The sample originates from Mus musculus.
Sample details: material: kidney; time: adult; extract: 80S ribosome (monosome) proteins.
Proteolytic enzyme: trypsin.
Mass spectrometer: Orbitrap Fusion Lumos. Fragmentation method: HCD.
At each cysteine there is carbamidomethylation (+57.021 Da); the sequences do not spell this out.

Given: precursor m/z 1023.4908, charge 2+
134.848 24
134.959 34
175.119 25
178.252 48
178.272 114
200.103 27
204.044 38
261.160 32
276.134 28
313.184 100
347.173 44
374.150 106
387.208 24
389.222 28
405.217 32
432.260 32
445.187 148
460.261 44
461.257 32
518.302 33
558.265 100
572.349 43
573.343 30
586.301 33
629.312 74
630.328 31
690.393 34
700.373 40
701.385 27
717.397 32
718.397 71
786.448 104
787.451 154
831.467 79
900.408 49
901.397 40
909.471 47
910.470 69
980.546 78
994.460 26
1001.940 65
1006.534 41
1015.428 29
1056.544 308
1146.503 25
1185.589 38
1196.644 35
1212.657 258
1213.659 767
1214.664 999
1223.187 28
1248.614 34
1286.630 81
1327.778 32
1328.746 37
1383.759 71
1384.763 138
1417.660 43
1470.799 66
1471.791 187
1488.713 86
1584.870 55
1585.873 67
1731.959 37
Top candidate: [Carbamyl]-CIGAIAMTEPGAGSDLQGVR
Confidence: probable
Mods: carbamylation on the N-terminus
Mass error: +0.0 ppm
Explained intensity: 19%
Bond coverage: 10 of 19
Source protein: Long-chain specific acyl-CoA dehydrogenase, mitochondrial (Acadl, P51174)
Location: 166-185
Protein's organism: Mus musculus
Neutral mass: 2044.967 Da
Order not fixed by the main ion series: I2-G3, P10-D15, L16-V19
Fragment ions:
- y(1), 175.119
- y(5), 572.349
- y(11), 1056.544
- y(12), 1185.589
- y(13), 1286.630
- y(14), 1417.660
- y(15), 1488.713
- b(1), 204.044
- b(3), 374.150
- b(4), 445.187
- b(5), 558.265
- b(6), 629.312